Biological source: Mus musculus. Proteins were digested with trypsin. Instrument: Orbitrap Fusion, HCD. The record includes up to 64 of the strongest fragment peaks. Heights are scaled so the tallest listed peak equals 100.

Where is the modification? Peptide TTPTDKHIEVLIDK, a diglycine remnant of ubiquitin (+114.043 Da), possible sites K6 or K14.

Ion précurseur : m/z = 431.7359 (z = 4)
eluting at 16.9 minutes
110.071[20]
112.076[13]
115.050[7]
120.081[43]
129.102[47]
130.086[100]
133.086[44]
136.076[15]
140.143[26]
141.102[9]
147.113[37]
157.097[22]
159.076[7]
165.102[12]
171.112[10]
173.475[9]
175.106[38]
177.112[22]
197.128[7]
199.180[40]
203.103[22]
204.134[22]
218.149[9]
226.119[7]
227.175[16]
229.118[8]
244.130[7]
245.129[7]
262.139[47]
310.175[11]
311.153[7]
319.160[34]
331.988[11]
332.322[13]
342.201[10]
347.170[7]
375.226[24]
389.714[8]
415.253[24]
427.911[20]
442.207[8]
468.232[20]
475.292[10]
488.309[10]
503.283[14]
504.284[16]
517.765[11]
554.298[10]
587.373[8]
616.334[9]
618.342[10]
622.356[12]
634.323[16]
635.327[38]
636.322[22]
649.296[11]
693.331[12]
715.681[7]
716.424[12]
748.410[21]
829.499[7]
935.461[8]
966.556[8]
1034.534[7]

y1+ at 147.113, y2+ at 262.139 and y7++ at 415.253 will fit K6 but will not fit K14. It is on K6, making the peptide TTPTDK[GG]HIEVLIDK.

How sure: 99%
Annotated peaks: 110.071 = imm. H, 129.102 = y1-H2O+, 130.086 = y1-NH3+, 147.113 = y1+, 175.106 = a2+, 203.103 = b2+, 244.130 = y2-H2O+, 262.139 = y2+, 342.201 = int(IEV), 375.226 = y3+, 415.253 = y7++, 488.309 = y4+, 587.373 = y5+, 693.331 = int(PTDK[GG]H), 716.424 = y6+, 829.499 = y7+, 966.556 = y8+